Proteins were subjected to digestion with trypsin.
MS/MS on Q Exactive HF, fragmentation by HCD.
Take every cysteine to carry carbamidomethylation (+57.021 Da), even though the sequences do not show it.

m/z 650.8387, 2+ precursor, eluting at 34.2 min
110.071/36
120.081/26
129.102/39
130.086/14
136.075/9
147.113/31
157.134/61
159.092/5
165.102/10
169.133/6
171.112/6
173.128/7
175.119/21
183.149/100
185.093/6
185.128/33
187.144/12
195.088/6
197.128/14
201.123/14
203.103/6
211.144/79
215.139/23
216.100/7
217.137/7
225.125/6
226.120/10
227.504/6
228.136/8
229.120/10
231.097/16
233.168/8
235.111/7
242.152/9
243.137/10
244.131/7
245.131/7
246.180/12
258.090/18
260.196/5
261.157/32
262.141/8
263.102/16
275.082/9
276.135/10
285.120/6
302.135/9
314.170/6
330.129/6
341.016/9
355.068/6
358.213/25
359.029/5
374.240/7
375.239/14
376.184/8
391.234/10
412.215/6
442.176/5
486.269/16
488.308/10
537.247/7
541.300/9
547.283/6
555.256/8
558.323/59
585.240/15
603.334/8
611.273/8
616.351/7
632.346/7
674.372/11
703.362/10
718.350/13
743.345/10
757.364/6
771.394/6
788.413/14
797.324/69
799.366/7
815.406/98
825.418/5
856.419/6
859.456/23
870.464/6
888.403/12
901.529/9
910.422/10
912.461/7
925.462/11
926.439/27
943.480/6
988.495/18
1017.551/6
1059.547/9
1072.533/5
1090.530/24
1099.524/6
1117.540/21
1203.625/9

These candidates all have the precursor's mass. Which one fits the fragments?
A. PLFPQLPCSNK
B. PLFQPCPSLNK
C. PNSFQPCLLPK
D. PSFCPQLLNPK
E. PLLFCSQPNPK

It is B, PLFQPCPSLNK.

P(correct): 0.99
Ions assigned: 120.081 immonium F, 129.102 y1-H2O, 130.086 y1-NH3, 147.113 y1, 173.128 internal SL-CO, 183.149 a2, 185.093 internal PS, 201.123 internal SL, 211.144 b2, 226.120 internal QP, 228.136 internal LN, 244.131 y2-NH3, 258.090 internal PC, 261.157 y2, 276.135 internal FQ, 358.213 b3, 374.240 y3, 412.215 internal PSLN, 442.176 internal PCPS, 486.269 b4, 541.300 y5-NH3, 555.256 internal PCPSL, 558.323 y5, 718.350 y6, 743.345 b6, 815.406 y7, 910.422 b8-NH3, 925.462 y8-H2O, 926.439 y8-NH3, 943.480 y8, 1072.533 y9-H2O, 1090.530 y9, 1203.625 y10